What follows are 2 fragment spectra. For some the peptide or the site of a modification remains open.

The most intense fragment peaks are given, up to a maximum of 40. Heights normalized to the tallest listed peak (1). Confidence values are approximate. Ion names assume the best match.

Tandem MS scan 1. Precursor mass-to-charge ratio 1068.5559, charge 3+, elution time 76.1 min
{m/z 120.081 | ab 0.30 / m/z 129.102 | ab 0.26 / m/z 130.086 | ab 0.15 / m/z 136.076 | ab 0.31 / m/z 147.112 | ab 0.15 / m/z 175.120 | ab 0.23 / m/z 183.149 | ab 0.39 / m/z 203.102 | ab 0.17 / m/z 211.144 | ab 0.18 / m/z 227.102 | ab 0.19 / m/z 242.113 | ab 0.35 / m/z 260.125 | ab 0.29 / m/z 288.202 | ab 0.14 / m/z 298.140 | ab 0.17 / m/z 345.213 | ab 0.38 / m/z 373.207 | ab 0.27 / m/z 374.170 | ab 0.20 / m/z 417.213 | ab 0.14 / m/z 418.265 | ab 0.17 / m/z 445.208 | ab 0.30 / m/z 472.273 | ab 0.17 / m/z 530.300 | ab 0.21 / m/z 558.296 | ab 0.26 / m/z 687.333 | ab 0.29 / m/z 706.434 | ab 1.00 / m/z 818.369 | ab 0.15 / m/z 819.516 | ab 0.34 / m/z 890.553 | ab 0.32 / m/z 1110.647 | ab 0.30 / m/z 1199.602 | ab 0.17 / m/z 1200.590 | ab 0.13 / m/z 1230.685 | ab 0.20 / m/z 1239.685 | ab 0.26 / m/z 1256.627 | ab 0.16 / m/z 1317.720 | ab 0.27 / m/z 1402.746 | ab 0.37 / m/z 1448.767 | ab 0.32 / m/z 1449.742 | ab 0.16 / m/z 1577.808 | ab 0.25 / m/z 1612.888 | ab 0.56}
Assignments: 147.112 y1; 418.265 y4; 129.102 y1-H2O; 130.086 y1-NH3; 120.081 imm. F
Shortlist:
1. SKNFAAIHAEAPEFVEM(+15.99)SVEQEILVTGIK [40%]

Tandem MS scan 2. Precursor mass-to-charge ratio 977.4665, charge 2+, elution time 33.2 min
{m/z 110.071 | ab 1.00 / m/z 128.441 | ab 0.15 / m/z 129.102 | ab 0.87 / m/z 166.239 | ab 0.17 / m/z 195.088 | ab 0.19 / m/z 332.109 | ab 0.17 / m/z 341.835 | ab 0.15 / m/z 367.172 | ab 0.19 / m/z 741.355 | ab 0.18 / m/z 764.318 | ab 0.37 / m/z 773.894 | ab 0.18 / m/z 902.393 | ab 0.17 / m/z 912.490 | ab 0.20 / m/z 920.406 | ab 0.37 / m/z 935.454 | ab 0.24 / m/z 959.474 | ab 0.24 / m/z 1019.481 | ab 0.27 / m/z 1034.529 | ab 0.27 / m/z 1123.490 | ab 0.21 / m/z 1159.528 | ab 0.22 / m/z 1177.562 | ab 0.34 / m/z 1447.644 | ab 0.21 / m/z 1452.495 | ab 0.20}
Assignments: 764.318 y7; 920.406 y9; 1019.481 y10; 1177.562 y12; 935.454 b9; 1034.529 b10; 367.172 y4-H2O; 902.393 y9-H2O; 1159.528 y12-H2O; 195.088 GH internal; 110.071 imm. H
Shortlist:
1. KYSQGNVSAVGVTYDGHTA [60%]

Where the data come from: Sponge cells dissociated in Ca/Mg-free seawater with EDTA, lysed in urea/Triton buffer, SP3 clean-up, reduction/alkylation, trypsin/Lys-C digestion, C18 tip desalting; label-free LC-MS/MS on Q Exactive Plus, data-dependent acquisition. Recorded for this sample: organism: Halichondria panicea; material: dissociated sponge cells. Peptides were generated by digestion with trypsin. Fragment spectra were generated by HCD and measured on Q Exactive Plus.